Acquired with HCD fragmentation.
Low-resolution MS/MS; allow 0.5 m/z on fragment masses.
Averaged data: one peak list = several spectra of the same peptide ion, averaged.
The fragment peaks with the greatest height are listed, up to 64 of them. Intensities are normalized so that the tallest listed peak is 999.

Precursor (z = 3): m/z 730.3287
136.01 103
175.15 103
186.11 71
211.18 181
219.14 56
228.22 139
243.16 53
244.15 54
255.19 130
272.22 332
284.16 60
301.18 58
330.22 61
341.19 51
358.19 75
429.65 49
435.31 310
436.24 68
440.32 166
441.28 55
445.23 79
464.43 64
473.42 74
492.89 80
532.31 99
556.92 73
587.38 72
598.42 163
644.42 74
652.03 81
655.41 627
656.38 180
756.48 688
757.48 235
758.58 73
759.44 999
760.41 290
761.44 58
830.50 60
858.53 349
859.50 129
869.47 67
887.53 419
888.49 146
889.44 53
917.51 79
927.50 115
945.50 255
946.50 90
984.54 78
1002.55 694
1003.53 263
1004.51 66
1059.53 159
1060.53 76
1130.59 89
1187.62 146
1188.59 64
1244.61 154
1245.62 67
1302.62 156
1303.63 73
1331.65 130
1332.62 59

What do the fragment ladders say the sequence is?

The 3+ precursor at m/z 730.3287 corresponds to a neutral mass of 2187.964 Da.

y series, read from the C-terminus, beginning at water plus a proton (19.018):
y1 175.15: +156.13 = R
y2 272.22: +97.07 = P
y3 435.31: +163.09 = Y
y4 598.42: +163.11 = Y
y5 655.41: +56.99 = G
y6 756.48: +101.07 = T
y7 887.53: +131.05 = M
y9 1130.59: +243.06 = a gap that fits D + K/Q, or E + N, or G + W, or R + S (order open)
y? 1244.61: +114.02 = tentatively N, or G + G
y? 1331.65: +87.04 = S
MH+ exceeds the last y ion by 857.32, corresponding to an unresolved gap

b-ion ladder, read starting at the N-terminus, from a single proton (1.007):
b2 228.22: +227.21 = a gap that fits A + R, or K/Q + V, or L/I + N (order open)
b4 440.32: +212.10 = a gap that fits D + P, or L/I + V (order open)
b5 587.38: +147.06 = F
b6 644.42: +57.04 = G
b7 759.44: +115.02 = D
b8 858.53: +99.09 = V
b9 945.50: +86.97 = S
b? 1302.62: +357.12 = an unresolved gap

Putting the steps together: <gap 227.21><gap 212.10>FGDVS<gap 114.02><gap 243.06>MTGYYPR. This is not a full sequence.

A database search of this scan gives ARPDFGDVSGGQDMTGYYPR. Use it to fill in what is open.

227.21 = AR (calculated 227.138)
212.10 = PD (calculated 212.080)
114.02 = GG (calculated 114.043)
243.06 = QD (calculated 243.086)
Calculated mass 2187.964 Da; observed 2187.964 Da.

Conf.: 0.99
Peak annotations: imm. Y 136.01, y1 175.15, b2-17 211.18, b2 228.22, y2-17 255.19, y2 272.22, y3 435.31, y3 isotope 436.24, b4 440.32, b4 isotope 441.28, b9^2+ 473.42, b10-18^2+ 492.89, b5 587.38, y4 598.42, b6 644.42, b13^2+ 652.03, y5 655.41, y5 isotope 656.38, y6 756.48, y6 isotope 757.48, b7 759.44, b7 isotope 760.41, a8 830.50, b8 858.53, b8 isotope 859.50, y7 887.53, y7 isotope 888.49, a9 917.51, b9-18 927.50, b9 945.50, b9 isotope 946.50, y8 or b10 1002.55, b11 or y19^2+ 1059.53, y9 1130.59, y10 or b12 1187.62, y11 1244.61, y11 isotope 1245.62, b13 1302.62, b13 isotope 1303.63, y12 1331.65, y12 isotope 1332.62